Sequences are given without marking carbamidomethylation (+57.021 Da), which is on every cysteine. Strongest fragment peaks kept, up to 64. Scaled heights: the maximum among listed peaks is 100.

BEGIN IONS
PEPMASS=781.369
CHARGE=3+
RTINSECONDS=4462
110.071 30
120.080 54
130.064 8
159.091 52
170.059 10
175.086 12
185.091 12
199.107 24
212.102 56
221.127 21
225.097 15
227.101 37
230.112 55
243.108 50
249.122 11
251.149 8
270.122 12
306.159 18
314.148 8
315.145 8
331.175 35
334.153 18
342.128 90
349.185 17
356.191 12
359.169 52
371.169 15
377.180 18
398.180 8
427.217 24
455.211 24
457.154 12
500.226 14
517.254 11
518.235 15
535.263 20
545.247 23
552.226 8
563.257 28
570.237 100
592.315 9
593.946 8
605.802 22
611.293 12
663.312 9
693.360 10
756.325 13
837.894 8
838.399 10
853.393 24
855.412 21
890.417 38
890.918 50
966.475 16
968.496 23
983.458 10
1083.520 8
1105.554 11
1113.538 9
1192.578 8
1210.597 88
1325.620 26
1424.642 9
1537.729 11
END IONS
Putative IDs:
* GATFWPEDIDPFLCTHVIHS | 99%
Modified residues: only the fixed ones
Theoretical neutral mass: 2341.0838 Da
Cleavages seen: 12 of 19
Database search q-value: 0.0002
Source protein: Acidic mammalian chitinase-like (LOC116305530, A0A6P8IZG9)
Location: 36-55
Peptide ends: one end was not made by the enzyme
Residues the ladder does not order: G1-T3, P6-I9, H16-V17, H19-S20
Peaks accounted for: 110.07 (immonium H) | 120.08 (immonium F) | 159.09 (immonium W) | 199.11 (PE-CO internal) | 212.10 (b3-H2O) | 221.13 (TF-CO internal) | 225.10 (y2-H2O) | 227.10 (PE internal) | 230.11 (b3) | 243.11 (y2) | 249.12 (TF internal) | 251.15 (IH internal) | 306.16 (FW-CO internal) | 334.15 (FW internal) | 342.13 (PED internal) | 349.19 (a4) | 356.19 (y3) | 359.17 (b4-H2O) | 377.18 (b4) | 455.21 (PEDI internal) | 535.26 (a5) | 545.25 (b5-H2O) | 563.26 (b5) | 570.24 (PEDID internal) | 592.32 (y5) | 605.80 (y10²⁺) | 663.31 (y11²⁺) | 693.36 (y6) | 853.39 (y7) | 890.42 (y15²⁺) | 890.92 (y15²⁺+i) | 966.48 (y8) | 983.46 (y16²⁺) | 1113.54 (y9) | 1192.58 (y10-H2O) | 1210.60 (y10) | 1325.62 (y11)

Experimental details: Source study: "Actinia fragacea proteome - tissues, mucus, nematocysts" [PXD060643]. Sample: Actinia fragacea. Sample conditions: extract: SDT buffer protein extract, trypsin digest. Enzyme: trypsin. Mass spectrometer used: Q Exactive HF.